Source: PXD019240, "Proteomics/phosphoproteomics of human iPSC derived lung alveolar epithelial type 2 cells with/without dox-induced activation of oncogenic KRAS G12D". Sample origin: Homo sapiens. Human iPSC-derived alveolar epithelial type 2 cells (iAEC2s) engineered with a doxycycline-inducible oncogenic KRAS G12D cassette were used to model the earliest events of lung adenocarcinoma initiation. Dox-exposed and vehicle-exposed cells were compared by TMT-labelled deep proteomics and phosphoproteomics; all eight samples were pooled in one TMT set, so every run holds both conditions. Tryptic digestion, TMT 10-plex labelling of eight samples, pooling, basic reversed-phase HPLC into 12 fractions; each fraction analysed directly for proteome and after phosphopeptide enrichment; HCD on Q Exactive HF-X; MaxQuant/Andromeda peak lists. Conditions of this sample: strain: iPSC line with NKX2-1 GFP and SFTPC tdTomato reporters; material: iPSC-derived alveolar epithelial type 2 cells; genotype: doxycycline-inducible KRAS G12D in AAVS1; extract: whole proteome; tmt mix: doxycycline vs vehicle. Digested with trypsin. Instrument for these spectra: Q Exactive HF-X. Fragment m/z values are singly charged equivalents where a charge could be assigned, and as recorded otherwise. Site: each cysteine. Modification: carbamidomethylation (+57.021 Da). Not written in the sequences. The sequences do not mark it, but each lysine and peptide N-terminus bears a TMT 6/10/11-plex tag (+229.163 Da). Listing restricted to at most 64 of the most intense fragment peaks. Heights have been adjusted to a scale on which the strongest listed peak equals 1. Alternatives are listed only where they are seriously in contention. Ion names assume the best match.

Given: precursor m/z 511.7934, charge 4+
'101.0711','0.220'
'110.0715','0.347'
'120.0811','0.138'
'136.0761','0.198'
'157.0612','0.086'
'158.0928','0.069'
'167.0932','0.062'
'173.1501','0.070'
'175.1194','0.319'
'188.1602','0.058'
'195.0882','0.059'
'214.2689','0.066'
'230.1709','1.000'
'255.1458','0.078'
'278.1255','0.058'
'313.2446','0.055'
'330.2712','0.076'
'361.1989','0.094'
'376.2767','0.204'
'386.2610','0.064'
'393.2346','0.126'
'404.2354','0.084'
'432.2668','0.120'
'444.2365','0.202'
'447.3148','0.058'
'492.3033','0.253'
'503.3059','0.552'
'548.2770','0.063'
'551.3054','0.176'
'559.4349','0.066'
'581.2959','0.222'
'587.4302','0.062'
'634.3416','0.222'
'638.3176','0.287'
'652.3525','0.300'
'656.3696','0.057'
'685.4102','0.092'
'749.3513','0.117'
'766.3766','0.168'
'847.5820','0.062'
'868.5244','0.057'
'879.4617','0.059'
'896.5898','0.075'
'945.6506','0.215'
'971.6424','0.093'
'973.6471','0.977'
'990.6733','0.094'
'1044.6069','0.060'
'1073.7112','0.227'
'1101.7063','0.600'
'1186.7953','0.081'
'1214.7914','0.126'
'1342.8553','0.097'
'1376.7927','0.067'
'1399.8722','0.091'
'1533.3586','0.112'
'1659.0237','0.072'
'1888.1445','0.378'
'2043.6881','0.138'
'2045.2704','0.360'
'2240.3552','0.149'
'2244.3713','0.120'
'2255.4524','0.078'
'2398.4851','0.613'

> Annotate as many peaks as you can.
175.1194 = y1 +R; 361.1989 = y2 +W; 432.2668 = b2 +TT; 503.3059 = b3 +A; 973.6471 = b5 +LK; 1101.7063 = b6 +Q; 1214.7914 = b7 +L; 1342.8553 = b8 +Q; 1399.8722 = b9 +G; 158.0928 = y1-NH3; 444.2365 = y3-CH4SO; 581.2959 = y4-CH4SO; 638.3176 = y5-CH4SO; 766.3766 = y6-CH4SO; 879.4617 = y7-CH4SO; 945.6506 = a5; 1073.7112 = a6; 1186.7953 = a7; 101.0711 = Q immonium; 110.0715 = H immonium; 230.1709 = whole tag

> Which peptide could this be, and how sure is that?
TTALKQLQGHM[Oxidation]WR - 99%

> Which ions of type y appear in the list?
y1 and y2.

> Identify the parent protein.
Enolase-phosphatase E1 (ENOPH1, Q9UHY7), residues 107 to 119.